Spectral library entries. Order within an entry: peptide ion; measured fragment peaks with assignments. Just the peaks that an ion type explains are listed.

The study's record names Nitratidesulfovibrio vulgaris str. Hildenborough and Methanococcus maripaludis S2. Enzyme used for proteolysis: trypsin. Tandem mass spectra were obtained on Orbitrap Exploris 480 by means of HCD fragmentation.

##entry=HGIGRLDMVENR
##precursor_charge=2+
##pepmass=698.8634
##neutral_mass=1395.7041
     mass/charge    Abundance [%]            label
         690.349              100          p-NH3++
         289.163               39               y2
        1108.562               34              b10
         648.316               33               y5
         749.409               32               b7
         689.856               23          p-H2O++
         110.072               14       immonium H
         175.120               14               y1
        1222.602               11              b11
         195.088                8               b2
        1242.633                8          y11-NH3
         876.428                6               y7
        1072.522                6           y9-NH3
         272.137                5           y2-NH3
         630.331                5            y11++
        1080.567                5              a10
         979.511                4               b9
         521.296                4               b5
        1185.608                4          y10-NH3
         554.783                4            b10++
         308.173                3               b3
         763.341                3               y6
         112.087                3   immonium R-NH3
         732.385                3           b7-NH3
         490.266                3             b9++
         611.807                3            b11++
         601.820                2            y10++
         545.279                2             y9++
         418.211                2               y3
        1091.541                2          b10-NH3
         951.523                2               a9
         517.275                2               y4
         634.377                1               b6
         746.322                1           y6-NH3
         440.729                1             b8++
         401.180                1           y3-NH3
         158.093                1           y1-NH3
Estimated confidence: near certain

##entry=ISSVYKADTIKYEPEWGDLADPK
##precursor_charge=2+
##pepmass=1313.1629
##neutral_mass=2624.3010
     mass/charge    Abundance [%]            label
        1192.082              100        b21++ M+1
        1191.579               57            b21++
         244.166               55               y2
        1127.540               16              y10
        1498.783               14              b13
         864.448               11               b8
        1078.582               11              b10
         543.317                9               y5
         749.420                9               b7
         129.102                7           y1-H2O
        1419.652                7              y12
         292.166                6      internal-YK
        1206.677                6              b11
        1256.588                6              y11
        1547.744                6              y13
         226.155                5           y2-H2O
         369.215                5           b4-H2O
        1369.743                5              b12
         965.493                5               b9
         715.364                5               y7
        1304.159                5          p-H2O++
         901.444                4               y8
        1182.578                4        b21-H2O++
         430.230                4               y4
        1060.571                4          b10-H2O
         270.146                4           b3-H2O
        1042.017                4            b18++
         437.204                3    internal-SSVY
         147.113                3               y1
         550.289                3               b5
         678.383                3               b6
        1120.060                3            y19++
        1351.730                3          b12-H2O
         387.225                3               b4
         522.295                3               a5
         532.278                3           b5-H2O
         731.413                2           b7-H2O
        1098.562                2            b19++
        1038.527                2            y18++
Estimated confidence: near certain